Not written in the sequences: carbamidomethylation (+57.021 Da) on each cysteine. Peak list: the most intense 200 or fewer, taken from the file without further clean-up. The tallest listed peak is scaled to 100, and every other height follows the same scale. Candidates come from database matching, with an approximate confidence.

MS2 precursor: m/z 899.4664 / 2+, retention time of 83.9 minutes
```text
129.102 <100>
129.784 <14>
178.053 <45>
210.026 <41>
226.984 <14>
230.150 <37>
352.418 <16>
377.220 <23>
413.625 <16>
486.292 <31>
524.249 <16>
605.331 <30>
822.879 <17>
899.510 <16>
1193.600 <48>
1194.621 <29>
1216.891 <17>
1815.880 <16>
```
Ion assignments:
  486.292 y4
  1193.600 y10
  230.150 b2 +TK
  377.220 b3 +F
  605.331 b5 +LD
  129.102 y1-H2O
Likeliest peptide: TKFLDPAIECHPELK - 90%
Modified residues: only the fixed ones
Elemental formula: C81H128N20O24S
Theoretical neutral mass: 1796.9131 Da
Error: +2.9 ppm
Matched intensity: 51%
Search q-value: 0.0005
Protein: Uncharacterized protein (LtaPh_2800100, A0A640KJM6)
Residues: 396-410
Species: Leishmania tarentolae
Observed mass: 1796.918 Da
Residues the ladder does not order: T1-K2, L4-D5, P6-H11, P12-K15

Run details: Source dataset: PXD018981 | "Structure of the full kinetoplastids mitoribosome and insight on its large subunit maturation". Species in the dataset: Leishmania tarentolae and Trypanosoma cruzi cruzi. Protease for the digest: trypsin. MS instrument: Q Exactive | fragmentation: HCD.